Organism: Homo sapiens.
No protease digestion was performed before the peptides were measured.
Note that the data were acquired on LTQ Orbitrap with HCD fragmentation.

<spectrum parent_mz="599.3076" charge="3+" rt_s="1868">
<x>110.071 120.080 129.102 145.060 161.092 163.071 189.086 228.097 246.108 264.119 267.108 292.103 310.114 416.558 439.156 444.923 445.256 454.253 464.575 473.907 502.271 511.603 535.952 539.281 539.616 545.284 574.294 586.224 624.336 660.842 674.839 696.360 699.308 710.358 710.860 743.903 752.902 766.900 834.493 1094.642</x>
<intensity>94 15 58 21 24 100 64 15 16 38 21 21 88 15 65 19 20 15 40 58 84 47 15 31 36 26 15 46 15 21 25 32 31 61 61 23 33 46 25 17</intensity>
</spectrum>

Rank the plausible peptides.
DGHEFIVKREHALTSG - 99%

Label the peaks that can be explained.
110.07 is imm H, 120.08 is imm F, 145.06 is a_2, 161.09 is int. TS-CO, 163.07 is y_2, 189.09 is int. TS, 246.11 is y_3-H2O, 264.12 is y_3, 267.11 is int. HE, 292.10 is b_3-H2O, 310.11 is b_3, 439.16 is b_4, 586.22 is b_5, 674.84 is b_11++, 699.31 is b_6, 710.36 is b_12++, 710.86 is b_12++ iso1, 743.90 is y_13++, 766.90 is b_13++

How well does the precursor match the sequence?
Calculated m/z 599.3077 implies an error of -0.2 ppm.

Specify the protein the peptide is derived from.
Elongin-C (ELOC, Q15369), residues 25 to 40.